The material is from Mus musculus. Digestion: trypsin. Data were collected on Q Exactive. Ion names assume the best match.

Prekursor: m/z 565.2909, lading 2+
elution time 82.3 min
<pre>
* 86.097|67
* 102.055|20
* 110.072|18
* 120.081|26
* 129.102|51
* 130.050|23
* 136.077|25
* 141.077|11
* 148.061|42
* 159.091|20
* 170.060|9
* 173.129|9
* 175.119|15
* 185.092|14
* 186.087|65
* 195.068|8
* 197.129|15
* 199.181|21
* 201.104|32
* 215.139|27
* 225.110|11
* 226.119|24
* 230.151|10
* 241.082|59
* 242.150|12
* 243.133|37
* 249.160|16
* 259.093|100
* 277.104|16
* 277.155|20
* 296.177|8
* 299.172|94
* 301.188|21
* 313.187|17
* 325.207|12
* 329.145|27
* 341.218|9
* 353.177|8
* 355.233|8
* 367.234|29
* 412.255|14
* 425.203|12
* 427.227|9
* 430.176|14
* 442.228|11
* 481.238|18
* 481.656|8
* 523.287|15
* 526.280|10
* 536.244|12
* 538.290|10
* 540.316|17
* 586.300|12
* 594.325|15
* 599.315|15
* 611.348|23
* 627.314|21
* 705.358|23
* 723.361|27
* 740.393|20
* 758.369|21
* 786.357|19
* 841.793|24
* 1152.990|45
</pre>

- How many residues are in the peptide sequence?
  Number of residues: 10.

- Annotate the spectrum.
  86.097 → immonium L/I
102.055 → immonium E
130.050 → y_1-H2O
148.061 → y_1
186.087 → b_2
259.093 → y_2-H2O
277.104 → y_2
299.172 → b_3
313.187 → internal-LQA
329.145 → internal-QAE
341.218 → internal-NLL
355.233 → internal-LLQ
412.255 → b_4
442.228 → internal-LQAE
523.287 → b_5-NH3
540.316 → b_5
594.325 → b_6-NH3
611.348 → b_6
723.361 → b_7-NH3
740.393 → b_7

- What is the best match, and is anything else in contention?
  1) ANLLQAEIEE, 0.99

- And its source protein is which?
  Myosin-2 (Myh2, G3UW82), residues 1685 to 1694; it is shared, with other genes numbering 2.

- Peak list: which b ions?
  b2, b3, b4, b5, b6 and b7.

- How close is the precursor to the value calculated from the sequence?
  We calculate m/z 565.2904, so the error is +0.9 ppm.

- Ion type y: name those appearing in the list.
  y1 and y2.